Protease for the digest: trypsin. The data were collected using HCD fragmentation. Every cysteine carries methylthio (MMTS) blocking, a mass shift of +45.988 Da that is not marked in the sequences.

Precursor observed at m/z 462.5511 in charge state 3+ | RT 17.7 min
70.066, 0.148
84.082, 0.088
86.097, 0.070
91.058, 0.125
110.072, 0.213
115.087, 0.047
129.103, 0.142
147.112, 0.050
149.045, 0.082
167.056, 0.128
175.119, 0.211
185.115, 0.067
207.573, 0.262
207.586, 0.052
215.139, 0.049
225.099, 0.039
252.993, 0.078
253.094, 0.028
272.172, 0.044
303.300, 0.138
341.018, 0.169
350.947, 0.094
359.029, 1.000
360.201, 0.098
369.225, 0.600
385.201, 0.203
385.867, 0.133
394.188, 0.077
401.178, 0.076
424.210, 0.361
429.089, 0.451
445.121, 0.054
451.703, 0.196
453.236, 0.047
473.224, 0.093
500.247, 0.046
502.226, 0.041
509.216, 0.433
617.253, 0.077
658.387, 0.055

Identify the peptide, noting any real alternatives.
1) DDRTEERDPPR (very high)

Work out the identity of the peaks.
y1 +R 175.119, y2 +P 272.172, y3 +P 369.225, y3^2 185.115, y6^2 +ERD 385.201, y8^2 +TE 500.247, y9^3 +R 385.867, y10^3 +D 424.210, b5 617.253, b7^2 +ER 451.703, b8^2 +D 509.216, ERD internal 401.178, DRTE internal 502.226, imm(P) 70.066